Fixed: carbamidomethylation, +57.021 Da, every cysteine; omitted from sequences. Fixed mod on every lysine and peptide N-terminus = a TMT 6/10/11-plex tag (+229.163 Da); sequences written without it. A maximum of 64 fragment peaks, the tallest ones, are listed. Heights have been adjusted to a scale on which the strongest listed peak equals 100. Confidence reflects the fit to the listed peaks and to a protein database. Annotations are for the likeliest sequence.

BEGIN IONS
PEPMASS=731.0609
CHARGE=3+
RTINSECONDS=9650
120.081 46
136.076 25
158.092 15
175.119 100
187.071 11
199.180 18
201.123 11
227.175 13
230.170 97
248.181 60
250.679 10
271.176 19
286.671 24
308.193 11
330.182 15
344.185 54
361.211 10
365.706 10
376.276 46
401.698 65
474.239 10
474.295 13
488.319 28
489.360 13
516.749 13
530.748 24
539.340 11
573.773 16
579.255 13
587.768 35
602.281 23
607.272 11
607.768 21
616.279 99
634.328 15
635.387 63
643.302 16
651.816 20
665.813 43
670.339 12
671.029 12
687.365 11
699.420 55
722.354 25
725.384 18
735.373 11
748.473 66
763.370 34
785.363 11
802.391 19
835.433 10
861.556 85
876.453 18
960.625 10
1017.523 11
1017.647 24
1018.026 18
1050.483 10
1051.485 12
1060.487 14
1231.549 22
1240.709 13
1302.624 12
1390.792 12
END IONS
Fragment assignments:
mz,ion
175.119,y1
488.319,y4
635.387,y5
748.473,y6
861.556,y7
960.625,y8
1017.647,y9
286.671,b3(2+)
687.365,b4
344.185,b4(2+)
802.391,b5
401.698,b5(2+)
1060.487,b8
530.748,b8(2+)
587.768,b9(2+)
1231.549,b10
616.279,b10(2+)
665.813,b11(2+)
722.354,b12(2+)
158.092,y1-17
271.176,y2-17
670.339,b4-17
785.363,b5-17
579.255,b9-17(2+)
607.272,b10-18(2+)
607.768,b10-17(2+)
725.384,precursor-17(3+)
199.180,IL-28 internal
201.123,SI internal
227.175,IL internal
120.081,immonium F
230.170,cleaved tag
Possible peptides:
#1 ARDDDSGNNGVILFSILR (high, 99%)
Chemical formula: C91[13C]4H156N27[15N]O31
Monoisotopic mass: 2190.1596 Da
Precursor mass error: +0.6 ppm
Share of listed intensity explained: 66%
Backbone bonds with an ion: 11 of 17
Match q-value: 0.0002
Order not fixed by the main ion series: A1-D3, S6-N8, S15-L17

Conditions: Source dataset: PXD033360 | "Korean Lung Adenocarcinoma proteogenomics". The sample derives from Homo sapiens. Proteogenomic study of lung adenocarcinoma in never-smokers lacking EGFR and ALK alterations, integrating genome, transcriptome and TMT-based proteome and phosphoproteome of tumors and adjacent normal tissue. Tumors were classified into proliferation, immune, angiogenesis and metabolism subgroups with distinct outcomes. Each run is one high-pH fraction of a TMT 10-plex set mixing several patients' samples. Conditions of this sample: material: lung tissue; clinical group: never-smoker lung adenocarcinoma without EGFR or ALK alteration; extract: tryptic peptides, high-pH reversed-phase fraction, global proteome; fraction: 3. Cleaved with trypsin. Spectra were recorded on Q Exactive using HCD fragmentation.